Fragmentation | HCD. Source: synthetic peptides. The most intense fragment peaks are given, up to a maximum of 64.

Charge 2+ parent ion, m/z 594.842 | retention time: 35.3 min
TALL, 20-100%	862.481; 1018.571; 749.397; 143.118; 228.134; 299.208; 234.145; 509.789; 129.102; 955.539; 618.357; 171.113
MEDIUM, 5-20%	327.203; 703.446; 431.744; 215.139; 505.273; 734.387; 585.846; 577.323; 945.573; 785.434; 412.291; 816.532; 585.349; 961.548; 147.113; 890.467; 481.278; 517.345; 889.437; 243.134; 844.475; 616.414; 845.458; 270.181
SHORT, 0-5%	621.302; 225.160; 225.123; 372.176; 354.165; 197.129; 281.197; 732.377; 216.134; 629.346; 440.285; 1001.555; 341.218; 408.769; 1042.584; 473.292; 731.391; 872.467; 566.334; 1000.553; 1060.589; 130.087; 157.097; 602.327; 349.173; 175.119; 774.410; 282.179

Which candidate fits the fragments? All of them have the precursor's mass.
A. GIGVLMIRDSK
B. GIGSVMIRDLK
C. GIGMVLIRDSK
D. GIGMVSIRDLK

A; GIGVLMIRDSK.

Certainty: firm
Marked peaks: {"y1-H2O": 129.102, "y1-NH3": 130.087, "a2": 143.118, "y1": 147.113, "int. GV": 157.097, "b2": 171.113, "y2-H2O": 216.134, "b3": 228.134, "y2": 234.145, "int. IGV": 270.181, "a4": 299.208, "b4": 327.203, "y3": 349.173, "a5": 412.291, "y7++": 431.744, "b5": 440.285, "y8++": 481.278, "y4": 505.273, "y9++": 509.789, "y10++": 566.334, "y5": 618.357, "y6-H2O": 731.391, "y6-NH3": 732.377, "y6": 749.397, "y7-H2O": 844.475, "y7-NH3": 845.458, "y7": 862.481, "b9": 955.539, "y8": 961.548, "y9-H2O": 1000.553, "y9-H2O M+1": 1001.555, "y9": 1018.571}